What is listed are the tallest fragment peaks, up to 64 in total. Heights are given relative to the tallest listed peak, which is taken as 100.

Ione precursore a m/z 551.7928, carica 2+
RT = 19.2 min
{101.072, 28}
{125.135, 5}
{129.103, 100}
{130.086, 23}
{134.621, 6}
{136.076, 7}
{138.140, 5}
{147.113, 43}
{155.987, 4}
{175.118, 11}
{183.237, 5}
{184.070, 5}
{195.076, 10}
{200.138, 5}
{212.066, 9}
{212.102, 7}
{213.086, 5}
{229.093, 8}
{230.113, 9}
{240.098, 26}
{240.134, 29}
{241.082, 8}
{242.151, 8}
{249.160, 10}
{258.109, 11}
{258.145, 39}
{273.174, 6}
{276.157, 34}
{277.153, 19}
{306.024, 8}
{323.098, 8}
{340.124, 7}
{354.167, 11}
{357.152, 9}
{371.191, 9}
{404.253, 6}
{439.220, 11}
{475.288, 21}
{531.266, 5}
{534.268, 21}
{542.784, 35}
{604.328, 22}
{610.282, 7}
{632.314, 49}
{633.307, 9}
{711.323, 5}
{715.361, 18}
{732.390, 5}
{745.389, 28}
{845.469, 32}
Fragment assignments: 147.113 y1 +K; 276.157 y2 +E; 404.253 y3 +K; 475.288 y4 +A; 604.328 y5 +E; 732.390 y6 +Q; 845.469 y7 +L; 258.109 b2 +QE; 371.191 b3 +L; 129.103 y1-H2O; 130.086 y1-NH3; 258.145 y2-H2O; 715.361 y6-NH3; 240.098 b2-H2O; 241.082 b2-NH3; 354.167 b3-NH3; 610.282 b5-H2O; 101.072 a1; 230.113 a2; 542.784 prec-H2O²⁺; 200.138 int(AK); 242.151 int(LQ)
Best match: QELQEAKEK, near certain
Elemental formula: C46H79N13O18
Precursor mass error: +4.0 ppm
Cleavages seen: 7 of 8
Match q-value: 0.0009
Species: Homo sapiens
Measured neutral mass: 1101.571 Da
Order not fixed by the main ion series: Q1-E2

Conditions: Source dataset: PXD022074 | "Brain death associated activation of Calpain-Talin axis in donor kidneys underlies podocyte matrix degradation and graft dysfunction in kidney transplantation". Sampled organism(s): Homo sapiens. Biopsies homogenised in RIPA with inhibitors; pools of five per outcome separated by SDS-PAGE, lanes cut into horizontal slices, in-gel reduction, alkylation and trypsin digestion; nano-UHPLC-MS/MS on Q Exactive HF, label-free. Cleaved with trypsin. Instrument of acquisition: Q Exactive HF.